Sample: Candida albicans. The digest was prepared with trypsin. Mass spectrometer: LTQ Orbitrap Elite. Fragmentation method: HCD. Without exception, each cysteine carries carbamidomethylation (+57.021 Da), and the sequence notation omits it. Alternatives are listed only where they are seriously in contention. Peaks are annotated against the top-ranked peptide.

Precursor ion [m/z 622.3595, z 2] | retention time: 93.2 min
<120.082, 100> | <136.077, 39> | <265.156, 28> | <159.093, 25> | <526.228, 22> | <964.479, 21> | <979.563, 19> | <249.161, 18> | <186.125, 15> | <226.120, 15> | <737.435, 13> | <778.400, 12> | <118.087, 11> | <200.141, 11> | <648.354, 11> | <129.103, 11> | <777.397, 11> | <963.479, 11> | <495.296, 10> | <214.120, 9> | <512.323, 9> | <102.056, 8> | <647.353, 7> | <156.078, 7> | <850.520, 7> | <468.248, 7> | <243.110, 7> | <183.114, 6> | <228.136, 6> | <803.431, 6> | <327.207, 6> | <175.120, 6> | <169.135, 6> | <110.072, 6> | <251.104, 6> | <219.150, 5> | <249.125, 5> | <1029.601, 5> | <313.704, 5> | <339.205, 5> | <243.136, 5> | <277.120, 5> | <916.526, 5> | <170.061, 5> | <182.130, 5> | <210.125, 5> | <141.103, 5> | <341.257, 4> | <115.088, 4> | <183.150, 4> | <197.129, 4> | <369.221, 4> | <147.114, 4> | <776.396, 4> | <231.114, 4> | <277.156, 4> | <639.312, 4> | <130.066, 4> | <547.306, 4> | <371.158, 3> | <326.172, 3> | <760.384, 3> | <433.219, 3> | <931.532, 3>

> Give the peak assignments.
{"y1 +V": 118.09, "y2 +F": 265.16, "b3 +KLV": 341.26, "b5 +GN": 512.32, "b7 +PQ": 737.44, "b7^2+": 369.22, "b8 +L": 850.52, "b9 +E": 979.56, "b5-NH3": 495.30, "PQL internal": 339.21, "PQLE internal": 468.25, "immonium E": 102.06, "immonium F": 120.08}

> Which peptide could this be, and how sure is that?
KLVGNPQLEFV (99%)

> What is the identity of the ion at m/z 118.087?
You are looking at y1 at m/z 118.087, which corresponds to the last residue (V), charge 1+.

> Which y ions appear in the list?
y1 and y2.

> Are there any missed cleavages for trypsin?
missed=1; after K1.

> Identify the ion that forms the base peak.
You are looking at immonium F at m/z 120.082, which corresponds to the immonium ion of phenylalanine.